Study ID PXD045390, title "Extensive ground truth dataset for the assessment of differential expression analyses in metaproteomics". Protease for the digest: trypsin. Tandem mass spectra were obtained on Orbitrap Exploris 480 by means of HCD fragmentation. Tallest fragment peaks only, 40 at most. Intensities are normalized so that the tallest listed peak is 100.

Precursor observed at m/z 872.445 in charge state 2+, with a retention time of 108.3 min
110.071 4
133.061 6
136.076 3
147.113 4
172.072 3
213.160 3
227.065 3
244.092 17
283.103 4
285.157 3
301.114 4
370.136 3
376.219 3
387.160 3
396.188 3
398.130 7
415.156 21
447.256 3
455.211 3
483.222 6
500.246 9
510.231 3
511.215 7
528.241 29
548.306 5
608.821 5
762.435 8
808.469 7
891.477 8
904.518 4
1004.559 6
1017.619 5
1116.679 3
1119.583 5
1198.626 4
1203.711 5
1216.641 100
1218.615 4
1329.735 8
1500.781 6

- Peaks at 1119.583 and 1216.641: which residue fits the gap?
  For a gap of 97.058, the match is proline (P), with residue mass 97.053.

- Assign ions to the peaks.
  147.113  y1 +K
376.219  y4 +SAA
447.256  y5 +A
548.306  y6 +T
762.435  y8 +TL
891.477  y9 +E
1004.559  y10 +L
1119.583  y11 +D
1216.641  y12 +P
608.821  y12^2
1329.735  y13 +L
1500.781  y15 +GN
244.092  b2 +DQ
301.114  b3 +G
415.156  b4 +N
528.241  b5 +L
1198.626  y12-18
227.065  b2-17
283.103  b3-18
398.130  b4-17
510.231  b5-18
511.215  b5-17
387.160  a4
500.246  a5
172.072  internal GN
285.157  internal GNL
455.211  internal PDLE

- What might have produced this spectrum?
  DQGNLPDLETLTASAAK (confidence 0.99)

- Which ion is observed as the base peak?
  The ion observed at m/z 1216.641 is y12. It represents the last 12 residues (PDLETLTASAAK), charge 1+.

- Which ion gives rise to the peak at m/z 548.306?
  m/z 548.306 = y6; the last 6 residues (TASAAK), charge 1+.